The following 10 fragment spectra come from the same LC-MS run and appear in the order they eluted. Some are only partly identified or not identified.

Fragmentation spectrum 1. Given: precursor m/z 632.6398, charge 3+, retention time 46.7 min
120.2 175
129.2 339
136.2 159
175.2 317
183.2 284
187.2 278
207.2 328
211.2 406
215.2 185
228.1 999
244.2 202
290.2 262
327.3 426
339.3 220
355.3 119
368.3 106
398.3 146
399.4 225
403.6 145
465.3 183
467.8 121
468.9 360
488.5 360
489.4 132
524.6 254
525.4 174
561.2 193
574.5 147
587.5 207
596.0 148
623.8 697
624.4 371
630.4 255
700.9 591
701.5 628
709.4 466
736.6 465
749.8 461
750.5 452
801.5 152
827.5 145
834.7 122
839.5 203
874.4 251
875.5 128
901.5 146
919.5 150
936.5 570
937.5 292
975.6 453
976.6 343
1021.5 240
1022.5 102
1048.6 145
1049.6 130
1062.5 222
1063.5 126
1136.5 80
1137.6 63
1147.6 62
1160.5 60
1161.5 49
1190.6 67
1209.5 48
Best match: VQVAPLQGS(+79.97)PPLSHDDR
ID confidence: confident
Also possible: nothing close
Peak assignments: 175.2 y1; 211.2 b2-17; 228.1 b2; 290.2 y2; 327.3 b3; 398.3 b4; 468.9 y8^2; 596.0 y11-98^2; 701.5 y12^2; 736.6 y14-98^2 or b7; 749.8 y13^2; 839.5 y7; 919.5 y8-17; 936.5 y8; 937.5 y8 M+1; 1062.5 y10-98; 1063.5 y10-98 M+1; 1136.5 b11-18; 1160.5 y10; 1161.5 y10 M+1; 1190.6 y11-98

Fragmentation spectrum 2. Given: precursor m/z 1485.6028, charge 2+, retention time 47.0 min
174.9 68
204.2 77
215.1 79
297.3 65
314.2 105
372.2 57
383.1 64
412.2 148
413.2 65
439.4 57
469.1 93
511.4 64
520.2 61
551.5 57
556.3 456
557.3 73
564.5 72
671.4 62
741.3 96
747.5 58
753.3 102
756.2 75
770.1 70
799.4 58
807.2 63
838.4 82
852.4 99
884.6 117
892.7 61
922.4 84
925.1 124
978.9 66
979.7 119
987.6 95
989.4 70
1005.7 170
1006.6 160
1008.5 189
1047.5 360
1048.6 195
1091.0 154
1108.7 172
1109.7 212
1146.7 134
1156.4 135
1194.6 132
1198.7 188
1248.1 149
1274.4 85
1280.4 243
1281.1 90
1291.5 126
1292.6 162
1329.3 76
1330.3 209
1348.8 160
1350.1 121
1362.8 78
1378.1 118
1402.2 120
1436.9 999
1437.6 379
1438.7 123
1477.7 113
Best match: VVDYSQFQES(+79.97)DDADEDYGRDSGPPAK
ID confidence: possible
Also possible: VVDY(+79.97)SQFQESDDADEDYGRDSGPPAK [unlikely]; VVDYS(+79.97)QFQESDDADEDYGRDSGPPAK [unlikely]
Localization is not certain.
Peak assignments for the first candidate: 314.2 b3; 412.2 y4; 469.1 y5; 556.3 y6; 557.3 y6 M+1; 564.5 b5; 671.4 y7; 884.6 y9; 1047.5 y10; 1048.6 y10 M+1; 1091.0 y20-98^2; 1280.4 b11-98; 1291.5 y12; 1329.3 y23^2; 1436.9 parent-98^2; 1477.7 y14

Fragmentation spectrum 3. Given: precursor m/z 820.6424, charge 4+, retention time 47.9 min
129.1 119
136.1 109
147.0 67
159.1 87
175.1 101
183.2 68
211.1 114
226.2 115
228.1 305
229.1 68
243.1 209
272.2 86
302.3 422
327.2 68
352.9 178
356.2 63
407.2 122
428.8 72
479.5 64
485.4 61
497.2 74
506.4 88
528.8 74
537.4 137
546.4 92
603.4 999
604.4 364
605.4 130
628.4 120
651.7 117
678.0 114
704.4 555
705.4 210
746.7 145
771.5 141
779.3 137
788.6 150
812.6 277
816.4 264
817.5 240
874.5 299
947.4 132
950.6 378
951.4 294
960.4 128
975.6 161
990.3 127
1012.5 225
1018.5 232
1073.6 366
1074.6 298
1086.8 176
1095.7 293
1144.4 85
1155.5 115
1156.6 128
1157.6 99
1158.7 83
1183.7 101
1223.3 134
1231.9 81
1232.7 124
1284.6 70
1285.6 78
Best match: VQVERS(+79.97)PGGTPLNNKENMDTGTGLTPVMTR
ID confidence: likely
Also possible: VQVERSPGGT(+79.97)PLNNKENMDTGTGLTPVMTR [unlikely]
Localization is not certain.
Peak assignments for the first candidate: 175.1 y1; 211.1 b2-17; 228.1 b2; 302.3 y5^2; 327.2 b3; 352.9 y6^2; 407.2 y3; 428.8 y8-18^2; 497.2 b10-98^2; 506.4 y4; 546.4 b10^2; 603.4 y5; 604.4 y5 M+1; 704.4 y6; 705.4 y6 M+1; 779.3 b6; 817.5 y7; 874.5 y8; 975.6 y9; 1018.5 y28^3; 1073.6 b10-18; 1074.6 b10-18 M+1; 1284.6 b12-17; 1285.6 y25-98^2

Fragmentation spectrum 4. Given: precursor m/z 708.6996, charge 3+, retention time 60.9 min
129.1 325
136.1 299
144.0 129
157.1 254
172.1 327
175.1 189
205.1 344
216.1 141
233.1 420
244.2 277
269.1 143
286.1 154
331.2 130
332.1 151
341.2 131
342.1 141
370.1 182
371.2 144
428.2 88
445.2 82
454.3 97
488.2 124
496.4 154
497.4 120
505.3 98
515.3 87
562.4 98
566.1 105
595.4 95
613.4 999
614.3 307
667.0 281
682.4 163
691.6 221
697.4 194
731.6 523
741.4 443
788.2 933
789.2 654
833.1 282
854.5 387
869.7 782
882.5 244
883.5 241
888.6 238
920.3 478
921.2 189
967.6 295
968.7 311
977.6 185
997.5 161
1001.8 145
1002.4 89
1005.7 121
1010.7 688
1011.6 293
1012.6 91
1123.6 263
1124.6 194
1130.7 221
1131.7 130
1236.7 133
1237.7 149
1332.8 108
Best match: TMVQSPSGVILQEAADIHAR picked at isotope +1
ID confidence: possible
Also possible: TMVQSPSGVILQ(+0.98)EAADIHAR [unlikely]
Deamidation and a 13C precursor both add about 1 Da.
Peak assignments for the first candidate: 157.1 y1-18; 175.1 y1; 205.1 a2; 233.1 b2; 332.1 b3; 496.4 y4; 562.4 y10^2; 682.4 y6; 731.6 y14-18^2 or b7; 882.5 y8; 1010.7 y9; 1123.6 y10; 1124.6 y10 M+1; 1236.7 y11

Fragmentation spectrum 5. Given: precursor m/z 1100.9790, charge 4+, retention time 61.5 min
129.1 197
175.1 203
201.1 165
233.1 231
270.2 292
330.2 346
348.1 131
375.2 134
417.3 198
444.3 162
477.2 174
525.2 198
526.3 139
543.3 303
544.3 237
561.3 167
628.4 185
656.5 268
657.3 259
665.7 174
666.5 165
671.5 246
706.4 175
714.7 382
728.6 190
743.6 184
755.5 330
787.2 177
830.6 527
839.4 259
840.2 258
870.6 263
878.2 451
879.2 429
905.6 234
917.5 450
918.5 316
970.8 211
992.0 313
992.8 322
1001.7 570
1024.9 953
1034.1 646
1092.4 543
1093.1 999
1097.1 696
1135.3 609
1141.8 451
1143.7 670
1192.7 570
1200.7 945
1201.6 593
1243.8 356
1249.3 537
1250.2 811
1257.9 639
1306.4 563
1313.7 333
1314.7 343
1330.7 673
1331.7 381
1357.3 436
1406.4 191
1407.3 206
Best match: SSISSVLKDPDSNPYSLLDNTES(+79.97)DQTADTDASESHHSTNR
ID confidence: possible
Also possible: SSISSVLKDPDSNPYSLLDNTESDQT(+79.97)ADTDASESHHSTNR [unlikely]; SSISSVLKDPDSNPYSLLDNTESDQTADTDASES(+79.97)HHSTNR [unlikely]; SSISSVLKDPDSNPYSLLDNT(+79.97)ESDQTADTDASESHHSTNR [unlikely]
Localization is not certain.
Peak assignments for the first candidate: 175.1 y1 or b2; 270.2 b3-18; 375.2 b4; 444.3 b5-18; 477.2 y4; 543.3 b6-18; 561.3 b6; 665.7 b13^2; 671.5 y12^2; 714.7 b14^2; 839.4 b16^2; 917.5 b9; 918.5 b9 M+1; 970.8 y18-98^2; 1135.3 y20^2; 1200.7 y32^3 or y22-98^2; 1249.3 y22^2; 1306.4 y23^2; 1330.7 b13; 1331.7 b13 M+1; 1357.3 y25-98^2; 1406.4 y25^2

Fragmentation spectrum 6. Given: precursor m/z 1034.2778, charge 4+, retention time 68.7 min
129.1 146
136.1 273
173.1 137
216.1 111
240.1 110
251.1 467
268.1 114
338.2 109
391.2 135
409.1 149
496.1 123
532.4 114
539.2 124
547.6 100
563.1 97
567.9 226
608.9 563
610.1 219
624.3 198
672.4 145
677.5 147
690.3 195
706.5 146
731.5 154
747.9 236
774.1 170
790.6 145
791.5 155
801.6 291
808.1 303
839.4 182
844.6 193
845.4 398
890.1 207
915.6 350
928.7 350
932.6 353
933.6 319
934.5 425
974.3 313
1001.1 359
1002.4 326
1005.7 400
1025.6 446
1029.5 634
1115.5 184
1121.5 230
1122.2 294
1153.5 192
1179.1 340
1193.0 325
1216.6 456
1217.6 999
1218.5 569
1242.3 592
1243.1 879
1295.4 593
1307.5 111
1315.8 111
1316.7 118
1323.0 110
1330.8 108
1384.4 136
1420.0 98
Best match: LHSAPGLDLSKPLTAEMEHVLYEPSTVPVSQ(+0.98)DSSNVRK picked at isotope +1
ID confidence: likely
Also possible: LHSAPGLDLSKPLTAEMEHVLYEPSTVPVSQDSSNVRK picked at isotope +2 [unlikely]; LHSAPGLDLSKPLTAEMEHVLYEPSTVPVSQDSSN(+0.98)VRK picked at isotope +1 [unlikely]
Deamidation and a 13C precursor both add about 1 Da.
Peak assignments for the first candidate: 129.1 y1-18; 136.1 imm(Y); 251.1 b2; 338.2 b3; 391.2 b4-18; 409.1 b4; 496.1 b10^2; 608.9 b12^2; 672.4 y6-18; 690.3 y6; 791.5 b8; 801.6 y15^2; 934.5 y8; 1005.7 y27^3 or b19-18^2; 1029.5 parent-18^4; 1122.2 y20^2; 1153.5 y31^3; 1216.6 b12; 1217.6 y11; 1218.5 y11 M+1; 1242.3 y34^3; 1295.4 y36^3; 1316.7 y12 or y23^2

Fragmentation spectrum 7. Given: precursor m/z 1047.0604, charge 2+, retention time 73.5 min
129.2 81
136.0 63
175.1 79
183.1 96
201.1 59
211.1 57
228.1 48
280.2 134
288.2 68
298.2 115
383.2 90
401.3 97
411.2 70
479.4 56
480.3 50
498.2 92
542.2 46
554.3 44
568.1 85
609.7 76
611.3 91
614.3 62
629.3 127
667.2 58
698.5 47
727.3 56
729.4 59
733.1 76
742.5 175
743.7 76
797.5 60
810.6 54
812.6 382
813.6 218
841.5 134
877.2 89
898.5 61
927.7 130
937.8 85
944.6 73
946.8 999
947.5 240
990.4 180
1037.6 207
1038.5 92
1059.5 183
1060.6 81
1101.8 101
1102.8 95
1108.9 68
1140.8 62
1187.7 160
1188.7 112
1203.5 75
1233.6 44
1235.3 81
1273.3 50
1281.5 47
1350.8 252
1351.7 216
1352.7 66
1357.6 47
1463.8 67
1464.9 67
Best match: LSPISMLYQDSDKNVILR picked at isotope +1
ID confidence: confident
Also possible: nothing close
Peak assignments: 136.0 imm(Y); 175.1 y1; 183.1 b2-18; 201.1 b2; 280.2 b3-18; 288.2 y2; 298.2 b3; 383.2 a4 or y3-18; 401.3 y3; 411.2 b4; 498.2 b5; 611.3 b6-18; 614.3 y5; 629.3 b6; 742.5 y6 or b7; 841.5 y14^2; 944.6 y8; 946.8 y16^2; 1037.6 parent-18^2; 1059.5 y9; 1060.6 y9 M+1; 1187.7 y10; 1188.7 y10 M+1; 1350.8 y11; 1351.7 y11 M+1; 1463.8 y12; 1464.9 y12 M+1

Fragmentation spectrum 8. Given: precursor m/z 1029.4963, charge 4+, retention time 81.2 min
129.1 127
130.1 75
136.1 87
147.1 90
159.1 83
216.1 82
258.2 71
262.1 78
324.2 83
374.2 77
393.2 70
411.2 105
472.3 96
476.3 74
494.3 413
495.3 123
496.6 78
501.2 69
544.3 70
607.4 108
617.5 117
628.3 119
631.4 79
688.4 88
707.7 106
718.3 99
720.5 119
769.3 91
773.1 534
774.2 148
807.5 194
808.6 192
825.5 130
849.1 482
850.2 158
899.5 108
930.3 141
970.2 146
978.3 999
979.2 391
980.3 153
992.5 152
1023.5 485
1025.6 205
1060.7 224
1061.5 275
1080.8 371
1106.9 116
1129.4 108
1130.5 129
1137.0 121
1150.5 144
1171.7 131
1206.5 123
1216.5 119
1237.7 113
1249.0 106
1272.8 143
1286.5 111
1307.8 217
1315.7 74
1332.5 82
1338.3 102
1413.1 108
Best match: SKGPLSQLCDTNEAVEETQ(+0.98)EPPESPPLSASNASLLPSYK
ID confidence: unlikely
Also possible: SKGPLSQLCDTN(+0.98)EAVEETQEPPESPPLSASNASLLPSYK [unlikely]; SKGPLSQ(+0.98)LCDTNEAVEETQEPPESPPLSASNASLLPSYK [unlikely]
Localization is not certain.
Peak assignments for the first candidate: 129.1 y1-18; 136.1 imm(Y); 147.1 y1; 216.1 b2; 476.3 y4-18; 494.3 y4; 495.3 y4 M+1; 496.6 y9^2; 607.4 y5; 720.5 y6; 773.1 y15^2; 807.5 y7; 978.3 y19^2; 992.5 y9; 1061.5 y10-18; 1080.8 b20^2; 1106.9 y21^2; 1129.4 b21^2; 1130.5 b11; 1150.5 y11; 1216.5 a12; 1237.7 y12; 1286.5 y24^2 or b24^2

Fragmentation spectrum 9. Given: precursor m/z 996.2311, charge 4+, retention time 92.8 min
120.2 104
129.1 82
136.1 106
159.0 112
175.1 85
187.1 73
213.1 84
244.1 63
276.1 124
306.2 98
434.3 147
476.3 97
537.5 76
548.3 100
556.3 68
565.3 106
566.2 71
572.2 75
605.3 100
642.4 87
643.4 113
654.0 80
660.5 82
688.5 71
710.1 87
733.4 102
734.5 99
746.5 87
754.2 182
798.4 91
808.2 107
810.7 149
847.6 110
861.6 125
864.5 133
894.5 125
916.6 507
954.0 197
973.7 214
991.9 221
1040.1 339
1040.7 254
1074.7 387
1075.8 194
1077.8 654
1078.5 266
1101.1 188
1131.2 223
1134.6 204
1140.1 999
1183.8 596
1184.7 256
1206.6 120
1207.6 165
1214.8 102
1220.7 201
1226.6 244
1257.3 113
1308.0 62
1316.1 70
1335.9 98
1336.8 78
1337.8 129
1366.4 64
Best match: TGFQMWLEENRSQILSDNPDISDETDIIKEGMIR picked at isotope +1
ID confidence: probable
Also possible: TGFQMWLEEN(+0.98)RSQILSDNPDISDETDIIKEGMIR [unlikely]
Deamidation and a 13C precursor both add about 1 Da.
Peak assignments for the first candidate: 120.2 imm(F); 175.1 y1; 306.2 b3; 434.3 b4; 476.3 y4; 537.5 a5; 548.3 b5-17; 565.3 b5; 605.3 y5; 733.4 y6 or b6-18; 754.2 y13^2; 810.7 y14^2; 847.6 b7-17; 864.5 b7; 916.6 y16^2; 954.0 y25^3; 973.7 y17^2; 991.9 parent-18^4; 1040.1 y27^3; 1074.7 y9; 1077.8 y28^3; 1131.2 y20^2

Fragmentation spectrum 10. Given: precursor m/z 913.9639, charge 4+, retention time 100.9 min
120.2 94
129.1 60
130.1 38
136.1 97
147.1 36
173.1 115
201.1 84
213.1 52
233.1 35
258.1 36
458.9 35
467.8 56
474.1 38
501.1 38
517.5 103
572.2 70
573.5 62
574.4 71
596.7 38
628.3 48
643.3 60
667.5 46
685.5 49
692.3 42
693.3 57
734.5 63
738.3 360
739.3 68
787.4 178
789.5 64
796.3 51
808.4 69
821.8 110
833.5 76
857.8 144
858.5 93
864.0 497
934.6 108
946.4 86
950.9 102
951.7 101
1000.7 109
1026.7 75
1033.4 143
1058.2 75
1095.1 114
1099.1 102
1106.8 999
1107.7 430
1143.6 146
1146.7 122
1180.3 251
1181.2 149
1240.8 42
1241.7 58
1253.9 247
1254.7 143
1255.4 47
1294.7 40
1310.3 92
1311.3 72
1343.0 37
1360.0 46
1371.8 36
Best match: TVPAHVETVVLFFPDVWHCLPTRSEWETLSR picked at isotope +1
ID confidence: likely
Also possible: nothing close
Peak assignments: 120.2 imm(F); 173.1 a2; 201.1 b2; 467.8 b9^2; 517.5 b10^2; 734.5 b7; 738.3 y18^3; 787.4 y19^3; 789.5 y13^2; 857.8 y14^2; 934.6 b9; 950.9 y15^2; 1000.7 y16^2; 1033.4 b10; 1058.2 y17^2; 1106.8 y18^2; 1146.7 b11; 1180.3 y19^2; 1253.9 y20^2; 1310.3 y21^2; 1360.0 y22^2

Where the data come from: The biological material was derived from Mus musculus. Sample conditions: strain: TX1072 female embryonic stem cell line or derived clone; material: embryonic stem cell nuclear extract; extract: anti-FLAG immunoprecipitation, on-bead digest. The proteins were cleaved with trypsin. Setup: Orbitrap Fusion, HCD. The fragment scans are low resolution (about ±0.5 m/z).